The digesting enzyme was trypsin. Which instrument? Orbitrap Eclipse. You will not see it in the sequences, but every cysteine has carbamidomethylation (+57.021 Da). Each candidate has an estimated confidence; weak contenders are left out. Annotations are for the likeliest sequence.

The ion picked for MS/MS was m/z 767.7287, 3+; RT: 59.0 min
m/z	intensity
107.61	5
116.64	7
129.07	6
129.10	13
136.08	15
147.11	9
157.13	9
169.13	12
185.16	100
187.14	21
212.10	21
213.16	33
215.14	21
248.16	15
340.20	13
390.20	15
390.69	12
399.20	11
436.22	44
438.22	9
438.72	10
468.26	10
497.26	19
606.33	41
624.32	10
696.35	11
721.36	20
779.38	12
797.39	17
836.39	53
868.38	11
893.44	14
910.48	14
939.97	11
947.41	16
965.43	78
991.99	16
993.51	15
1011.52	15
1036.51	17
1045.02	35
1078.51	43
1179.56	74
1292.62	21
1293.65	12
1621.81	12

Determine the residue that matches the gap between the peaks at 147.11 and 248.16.
A residue mass of 101.05, that of threonine (T), matches the observed gap of 101.05.

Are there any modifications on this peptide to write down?
No modifications to list.

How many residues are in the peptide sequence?
It contains 21 residues.

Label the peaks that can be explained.
129.10: y1-H2O+; 147.11: y1+; 185.16: a2+; 187.14: internal TL-CO; 212.10: internal PN; 213.16: b2+; 215.14: internal TL; 248.16: y2+; 340.20: internal PNK; 436.22: y4+; 606.33: y6+; 696.35: internal PNKQNN; 721.36: y7+; 836.39: y8+; 947.41: y9-H2O+; 965.43: y9+; 1036.51: y19-NH3++; 1045.02: y19++; 1078.51: y10+; 1179.56: y11+; 1292.62: y12+

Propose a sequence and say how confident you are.
IVPNKQNNTLTIEDDGIGMTK (0.99)

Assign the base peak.
m/z 185.16: a2+, the first 2 residues (IV), charge 1+, minus CO.